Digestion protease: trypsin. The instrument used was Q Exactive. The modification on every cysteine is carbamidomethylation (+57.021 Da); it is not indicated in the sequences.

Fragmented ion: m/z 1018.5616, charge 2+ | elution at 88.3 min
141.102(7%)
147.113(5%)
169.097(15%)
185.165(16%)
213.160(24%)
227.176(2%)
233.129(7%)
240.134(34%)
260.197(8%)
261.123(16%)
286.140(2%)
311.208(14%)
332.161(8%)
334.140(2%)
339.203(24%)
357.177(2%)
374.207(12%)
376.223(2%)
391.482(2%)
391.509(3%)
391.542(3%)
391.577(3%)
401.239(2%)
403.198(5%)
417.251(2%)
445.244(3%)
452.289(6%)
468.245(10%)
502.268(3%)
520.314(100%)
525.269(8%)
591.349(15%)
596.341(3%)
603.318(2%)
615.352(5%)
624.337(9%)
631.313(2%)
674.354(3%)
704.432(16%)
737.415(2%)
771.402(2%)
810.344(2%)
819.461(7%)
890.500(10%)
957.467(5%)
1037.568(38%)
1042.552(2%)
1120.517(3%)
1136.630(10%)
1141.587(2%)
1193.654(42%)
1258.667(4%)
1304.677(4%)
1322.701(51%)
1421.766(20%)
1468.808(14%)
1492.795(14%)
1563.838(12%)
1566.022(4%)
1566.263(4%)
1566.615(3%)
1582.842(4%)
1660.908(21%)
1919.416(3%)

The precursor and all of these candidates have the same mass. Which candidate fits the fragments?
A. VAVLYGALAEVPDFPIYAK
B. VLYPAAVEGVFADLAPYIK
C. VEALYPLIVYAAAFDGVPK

B: VLYPAAVEGVFADLAPYIK. Ion matches (b and y): 2 for A, 18 for B and 1 for C.

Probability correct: 99%
Identified fragments: {"internal PA-CO": 141.102, "y1": 147.113, "internal PA": 169.097, "a2": 185.165, "b2": 213.160, "internal YP-CO": 233.129, "internal PAA": 240.134, "y2": 260.197, "internal YP": 261.123, "internal VEG": 286.140, "internal YPA": 332.161, "internal FAD": 334.140, "internal PAAV": 339.203, "internal AVEG": 357.177, "internal LYP": 374.207, "b3": 376.223, "internal YPAA": 403.198, "internal LYPA": 445.244, "internal PAAVE": 468.245, "y4": 520.314, "internal PAAVEG": 525.269, "y5": 591.349, "b6": 615.352, "y6": 704.432, "y7": 819.461, "y8": 890.500, "y9": 1037.568, "y10": 1136.630, "y11": 1193.654, "y12-H2O": 1304.677, "y12": 1322.701, "y13": 1421.766, "y14": 1492.795, "y15": 1563.838, "y16": 1660.908}